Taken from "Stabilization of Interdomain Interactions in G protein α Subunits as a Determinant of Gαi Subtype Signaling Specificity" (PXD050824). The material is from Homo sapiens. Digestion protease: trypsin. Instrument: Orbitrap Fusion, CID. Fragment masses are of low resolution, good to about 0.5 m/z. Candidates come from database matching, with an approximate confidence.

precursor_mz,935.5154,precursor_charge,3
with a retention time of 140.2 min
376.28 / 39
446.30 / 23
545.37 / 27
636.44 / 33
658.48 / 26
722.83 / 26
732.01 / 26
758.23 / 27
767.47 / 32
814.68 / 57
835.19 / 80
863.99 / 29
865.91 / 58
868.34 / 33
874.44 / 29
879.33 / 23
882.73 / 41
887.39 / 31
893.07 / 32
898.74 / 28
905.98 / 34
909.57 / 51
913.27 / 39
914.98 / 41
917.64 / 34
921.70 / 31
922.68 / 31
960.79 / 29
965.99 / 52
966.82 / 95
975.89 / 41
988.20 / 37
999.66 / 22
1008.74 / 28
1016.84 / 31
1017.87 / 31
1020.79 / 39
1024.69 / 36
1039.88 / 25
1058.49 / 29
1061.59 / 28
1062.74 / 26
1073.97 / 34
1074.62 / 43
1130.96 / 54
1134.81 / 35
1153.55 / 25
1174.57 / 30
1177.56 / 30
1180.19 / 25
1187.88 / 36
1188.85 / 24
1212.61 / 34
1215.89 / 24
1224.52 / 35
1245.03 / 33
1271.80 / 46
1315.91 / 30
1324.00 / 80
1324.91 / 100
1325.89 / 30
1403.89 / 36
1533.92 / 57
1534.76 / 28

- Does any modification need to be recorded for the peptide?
  Yes, modified as follows: a TMT 6/10/11-plex tag on the N-terminus and a TMT 6/10/11-plex tag on K20.

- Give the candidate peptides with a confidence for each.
  * [+229.1629]-SEVLSESSELLQQELEELRK[+229.1629] 0.99

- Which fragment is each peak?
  {"376.28": "y1", "446.30": "b2", "545.37": "b3", "658.48": "b4", "758.23": "y10²⁺", "814.68": "y11²⁺", "874.44": "b6", "879.33": "y12²⁺", "965.99": "y14²⁺", "999.66": "y6-NH3", "1016.84": "y6", "1073.97": "y16²⁺", "1130.96": "y17²⁺", "1177.56": "b9", "1180.19": "y18²⁺", "1245.03": "y19²⁺", "1403.89": "b11"}

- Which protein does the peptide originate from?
  Thyroid receptor-interacting protein 11 (TRIP11, Q15643), residues 1335 to 1354.

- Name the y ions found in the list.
  y1, y6, y10, y11, y12, y14, y16, y17, y18 and y19.

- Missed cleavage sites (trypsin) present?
  Uncut after R19; total 1.